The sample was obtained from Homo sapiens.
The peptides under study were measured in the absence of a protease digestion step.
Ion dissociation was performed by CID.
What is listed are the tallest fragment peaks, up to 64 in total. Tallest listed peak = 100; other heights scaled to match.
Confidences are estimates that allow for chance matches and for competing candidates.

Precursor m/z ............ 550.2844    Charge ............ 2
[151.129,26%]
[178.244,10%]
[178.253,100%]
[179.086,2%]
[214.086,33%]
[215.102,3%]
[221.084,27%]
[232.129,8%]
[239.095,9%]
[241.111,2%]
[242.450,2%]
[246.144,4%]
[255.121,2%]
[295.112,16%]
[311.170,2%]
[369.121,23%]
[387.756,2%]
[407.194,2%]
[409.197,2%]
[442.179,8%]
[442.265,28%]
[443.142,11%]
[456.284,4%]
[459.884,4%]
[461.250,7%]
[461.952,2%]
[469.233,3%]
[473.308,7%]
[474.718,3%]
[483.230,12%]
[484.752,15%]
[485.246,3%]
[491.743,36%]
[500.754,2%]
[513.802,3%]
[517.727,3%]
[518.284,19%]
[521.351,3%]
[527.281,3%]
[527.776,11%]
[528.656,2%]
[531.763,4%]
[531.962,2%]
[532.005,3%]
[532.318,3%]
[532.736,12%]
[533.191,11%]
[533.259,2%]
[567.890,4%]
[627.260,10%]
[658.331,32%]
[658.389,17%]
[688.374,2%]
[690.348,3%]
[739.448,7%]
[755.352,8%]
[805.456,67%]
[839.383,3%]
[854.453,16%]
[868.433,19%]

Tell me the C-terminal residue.
Valine, written V.

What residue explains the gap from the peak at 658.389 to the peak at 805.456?
Taking the difference yields 147.067, in agreement with phenylalanine (F), residue mass 147.068.

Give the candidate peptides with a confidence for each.
1) FM(ox)FGQKLNV: firm

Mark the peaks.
{"y7": 805.456, "b8++": 491.743, "b7": 868.433, "p-CH4SO++": 518.284, "y6": 658.389, "b2": 295.112, "b8-NH3++": 483.230, "b5": 627.260, "b6": 755.352, "b3": 442.179, "y2": 232.129, "y4": 473.308, "internal-FGQK": 461.250, "y4-NH3": 456.284, "y2-NH3": 215.102}